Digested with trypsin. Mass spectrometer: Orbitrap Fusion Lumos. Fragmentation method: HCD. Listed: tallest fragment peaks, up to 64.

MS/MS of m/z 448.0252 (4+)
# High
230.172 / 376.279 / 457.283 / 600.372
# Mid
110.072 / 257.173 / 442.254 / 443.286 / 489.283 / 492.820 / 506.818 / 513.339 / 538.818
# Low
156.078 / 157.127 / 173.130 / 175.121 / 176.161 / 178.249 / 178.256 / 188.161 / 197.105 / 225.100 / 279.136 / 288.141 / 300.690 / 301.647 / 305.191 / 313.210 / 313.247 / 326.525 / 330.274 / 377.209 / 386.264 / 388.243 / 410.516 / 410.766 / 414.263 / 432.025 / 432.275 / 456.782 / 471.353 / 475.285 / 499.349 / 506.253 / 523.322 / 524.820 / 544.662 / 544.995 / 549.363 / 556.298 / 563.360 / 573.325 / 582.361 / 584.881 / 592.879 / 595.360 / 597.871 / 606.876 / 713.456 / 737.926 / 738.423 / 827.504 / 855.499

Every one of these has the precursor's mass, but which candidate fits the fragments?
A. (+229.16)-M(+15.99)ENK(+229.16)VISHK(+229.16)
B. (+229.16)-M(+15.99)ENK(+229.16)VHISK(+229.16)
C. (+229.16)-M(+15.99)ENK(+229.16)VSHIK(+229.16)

Answer: A

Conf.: almost certain
Matched peaks:
imm(H)	110.072
tag ion	230.172
y2^2	257.173
y3^2	300.690
y1	376.279
b1	377.209
precursor-CH4SO^4	432.025
precursor-CH4SO^4+i	432.275
b2-CH4SO	442.254
b4^2	489.283
b2	506.253
y2	513.339
b5^2	538.818
b3-CH4SO	556.298
y3-H2O	582.361
b6^2	595.360
y3	600.372
y4	713.456